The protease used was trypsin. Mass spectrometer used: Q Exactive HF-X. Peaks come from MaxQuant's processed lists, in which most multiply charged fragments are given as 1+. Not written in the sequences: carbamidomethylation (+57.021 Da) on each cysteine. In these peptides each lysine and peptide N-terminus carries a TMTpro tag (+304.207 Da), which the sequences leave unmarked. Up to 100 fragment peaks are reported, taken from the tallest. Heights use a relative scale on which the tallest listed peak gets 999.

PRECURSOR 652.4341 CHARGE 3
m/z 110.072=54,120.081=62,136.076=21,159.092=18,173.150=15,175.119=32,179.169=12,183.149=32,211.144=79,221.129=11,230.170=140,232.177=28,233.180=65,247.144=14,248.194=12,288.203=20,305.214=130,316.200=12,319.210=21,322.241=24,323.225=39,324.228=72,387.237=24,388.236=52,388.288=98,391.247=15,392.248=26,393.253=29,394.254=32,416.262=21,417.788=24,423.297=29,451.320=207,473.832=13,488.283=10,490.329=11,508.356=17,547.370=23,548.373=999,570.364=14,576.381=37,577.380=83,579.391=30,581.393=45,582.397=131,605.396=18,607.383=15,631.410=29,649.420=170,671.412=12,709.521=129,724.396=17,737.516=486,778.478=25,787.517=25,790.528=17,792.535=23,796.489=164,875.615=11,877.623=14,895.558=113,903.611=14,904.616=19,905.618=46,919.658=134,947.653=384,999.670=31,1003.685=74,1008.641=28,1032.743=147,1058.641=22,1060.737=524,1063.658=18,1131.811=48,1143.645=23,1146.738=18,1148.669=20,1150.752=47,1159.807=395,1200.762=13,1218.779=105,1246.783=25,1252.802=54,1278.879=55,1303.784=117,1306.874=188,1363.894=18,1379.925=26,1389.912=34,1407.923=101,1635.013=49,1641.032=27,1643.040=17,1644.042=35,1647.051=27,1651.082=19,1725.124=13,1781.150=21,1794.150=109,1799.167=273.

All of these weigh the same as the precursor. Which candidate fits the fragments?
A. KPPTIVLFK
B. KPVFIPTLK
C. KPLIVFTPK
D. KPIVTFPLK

It is C, KPLIVFTPK. How many b and y ions match? 4 for A, 4 for B, 14 for C and 6 for D.

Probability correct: 99%
Ions assigned: 120.08 [immonium F], 183.15 [int. PL-CO], 211.14 [int. PL], 247.14 [int. VF], 305.21 [intact tag], 324.23 [int. PLI], 417.79 [b2++], 423.30 [int. PLIV], 451.32 [y1], 548.37 [y2], 570.36 [int. PLIVF], 631.41 [y3-H2O], 649.42 [y3], 671.41 [int. PLIVFT], 709.52 [a1], 737.52 [b1], 778.48 [y4-H2O], 796.49 [y4], 895.56 [y5], 919.66 [a3], 947.65 [b3], 1008.64 [y6], 1032.74 [a4], 1060.74 [b4], 1131.81 [a5], 1159.81 [b5], 1200.76 [y8-H2O], 1218.78 [y8], 1278.88 [a6], 1306.87 [b6], 1379.93 [a7], 1389.91 [b7-H2O], 1407.92 [b7]